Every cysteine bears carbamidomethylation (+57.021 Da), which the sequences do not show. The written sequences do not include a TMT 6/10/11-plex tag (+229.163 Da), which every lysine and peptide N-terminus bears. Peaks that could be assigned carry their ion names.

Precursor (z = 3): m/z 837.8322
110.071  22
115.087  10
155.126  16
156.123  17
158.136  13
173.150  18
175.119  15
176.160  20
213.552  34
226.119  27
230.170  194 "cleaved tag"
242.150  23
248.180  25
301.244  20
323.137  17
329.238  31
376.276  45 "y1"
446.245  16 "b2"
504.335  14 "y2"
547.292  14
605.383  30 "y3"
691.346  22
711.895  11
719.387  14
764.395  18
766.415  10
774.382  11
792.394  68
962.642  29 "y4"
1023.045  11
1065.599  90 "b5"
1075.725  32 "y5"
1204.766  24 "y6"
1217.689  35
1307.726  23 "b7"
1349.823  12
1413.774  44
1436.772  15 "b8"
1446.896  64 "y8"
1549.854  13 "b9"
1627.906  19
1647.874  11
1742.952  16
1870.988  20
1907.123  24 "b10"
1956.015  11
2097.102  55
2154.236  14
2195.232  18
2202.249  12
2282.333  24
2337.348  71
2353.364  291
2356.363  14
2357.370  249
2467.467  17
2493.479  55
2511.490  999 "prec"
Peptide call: SEFKDIEEIKTQK
Posterior probability: 90%
Mods: only the fixed ones
Theoretical neutral mass: 2510.4767 Da
Mass error: -0.8 ppm
Intensity explained: 52%
Backbone bonds with an ion: 8 of 12
Source protein: Gap junction beta-2 protein (GJB2, P29033)
Species: Homo sapiens
Observed mass: 2510.475 Da
Order not shown by the fragments: S1-E2, F3-D5, I6-E7

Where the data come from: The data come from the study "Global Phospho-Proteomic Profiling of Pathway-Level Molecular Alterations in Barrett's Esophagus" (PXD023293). The sample is from Homo sapiens. Recorded for this sample: material: esophageal biopsy; multiplexed: Barrett's esophagus, paired adjacent normal and non-Barrett's control biopsies. The digestion used trypsin. Instrument used: Q Exactive HF-X. Where isotope peaks gave a fragment's charge, it was converted to its singly charged m/z.